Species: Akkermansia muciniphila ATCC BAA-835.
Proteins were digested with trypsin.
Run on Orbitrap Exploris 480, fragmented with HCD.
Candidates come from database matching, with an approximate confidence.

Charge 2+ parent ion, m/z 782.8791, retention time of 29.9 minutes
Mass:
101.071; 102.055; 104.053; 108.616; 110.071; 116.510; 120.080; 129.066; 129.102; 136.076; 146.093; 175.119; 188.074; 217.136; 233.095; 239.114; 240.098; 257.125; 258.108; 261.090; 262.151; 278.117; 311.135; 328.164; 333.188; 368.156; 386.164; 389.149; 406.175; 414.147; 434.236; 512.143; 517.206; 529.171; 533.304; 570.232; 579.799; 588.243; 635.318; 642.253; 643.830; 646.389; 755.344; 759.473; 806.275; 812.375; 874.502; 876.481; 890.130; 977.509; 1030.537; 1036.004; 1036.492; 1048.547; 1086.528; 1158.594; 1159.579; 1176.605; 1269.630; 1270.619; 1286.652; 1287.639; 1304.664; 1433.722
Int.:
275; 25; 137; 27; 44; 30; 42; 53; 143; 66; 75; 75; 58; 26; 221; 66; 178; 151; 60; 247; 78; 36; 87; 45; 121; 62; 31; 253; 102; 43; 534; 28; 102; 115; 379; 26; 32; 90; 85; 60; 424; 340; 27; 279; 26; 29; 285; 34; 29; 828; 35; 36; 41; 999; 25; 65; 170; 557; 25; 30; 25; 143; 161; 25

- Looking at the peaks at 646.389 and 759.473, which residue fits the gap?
  The gap comes to 113.084. The residue that fits is leucine or isoleucine (L/I), residue mass 113.084.

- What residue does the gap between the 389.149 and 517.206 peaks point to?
  Taking the difference yields 128.057, in agreement with glutamine (Q), residue mass 128.059.

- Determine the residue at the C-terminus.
  Arginine, written R.

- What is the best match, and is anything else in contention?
  MEQQACDLLVTASR
ID confidence: high

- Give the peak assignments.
  101.071  imm(Q)
102.055  imm(E)
104.053  imm(M)
175.119  y1
233.095  a2
240.098  internal-EQ-H2O
257.125  internal-QQ
258.108  internal-EQ
261.090  b2
262.151  y2
328.164  internal-QQA
333.188  y3
368.156  internal-EQQ-H2O
386.164  internal-EQQ
389.149  b3
434.236  y4
517.206  b4
533.304  y5
570.232  b5-H2O
579.799  y11-H2O++
588.243  b5
643.830  y12-H2O++
646.389  y6
759.473  y7
806.275  b7
874.502  y8
977.509  y9
1030.537  y10-H2O
1048.547  y10
1158.594  y11-H2O
1159.579  y11-NH3
1176.605  y11
1286.652  y12-H2O
1287.639  y12-NH3
1304.664  y12